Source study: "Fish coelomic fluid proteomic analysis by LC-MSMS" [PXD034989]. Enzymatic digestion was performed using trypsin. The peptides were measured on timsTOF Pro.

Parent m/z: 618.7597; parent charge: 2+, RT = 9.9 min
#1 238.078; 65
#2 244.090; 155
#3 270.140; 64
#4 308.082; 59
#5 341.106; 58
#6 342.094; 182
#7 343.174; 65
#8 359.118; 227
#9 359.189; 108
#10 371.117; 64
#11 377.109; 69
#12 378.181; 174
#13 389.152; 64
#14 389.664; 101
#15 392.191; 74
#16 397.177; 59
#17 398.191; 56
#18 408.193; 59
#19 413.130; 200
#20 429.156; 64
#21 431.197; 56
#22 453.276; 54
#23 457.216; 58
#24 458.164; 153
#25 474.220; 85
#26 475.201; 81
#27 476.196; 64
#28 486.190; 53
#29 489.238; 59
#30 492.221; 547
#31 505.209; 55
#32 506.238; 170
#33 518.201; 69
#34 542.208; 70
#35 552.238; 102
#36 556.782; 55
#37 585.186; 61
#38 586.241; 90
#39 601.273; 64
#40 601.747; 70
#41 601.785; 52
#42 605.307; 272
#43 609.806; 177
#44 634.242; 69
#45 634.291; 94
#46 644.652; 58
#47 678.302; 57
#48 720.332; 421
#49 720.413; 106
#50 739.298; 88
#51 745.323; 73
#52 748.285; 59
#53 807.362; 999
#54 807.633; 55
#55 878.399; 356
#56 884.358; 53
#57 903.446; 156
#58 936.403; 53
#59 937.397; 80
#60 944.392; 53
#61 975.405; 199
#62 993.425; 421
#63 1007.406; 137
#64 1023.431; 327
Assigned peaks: y3 +C(cam)AK at 378.181 | y4 +N at 492.221 | y5 +I at 605.307 | y6 +D at 720.332 | y7 +S at 807.362 | y8 +A at 878.399 | y9 +D at 993.425 | b2 +DQ at 244.090 | b3 +D at 359.118 | y10-H2O²⁺ at 552.238 | b3-H2O at 341.106 | b3-NH3 at 342.094 | b4-NH3 at 413.130
Best match: DQDASDINC(cam)AK
P(correct): 0.99
Next best: none
PTMs: carbamidomethylation on C9
Calculated mass: 1235.5088 Da
Precursor mass error: -3.2 ppm
Intensity explained: 49%
Backbone bonds with an ion: 7 of 10
Measured neutral mass: 1235.505 Da
Order taken from the database: D1-Q2, C9-K11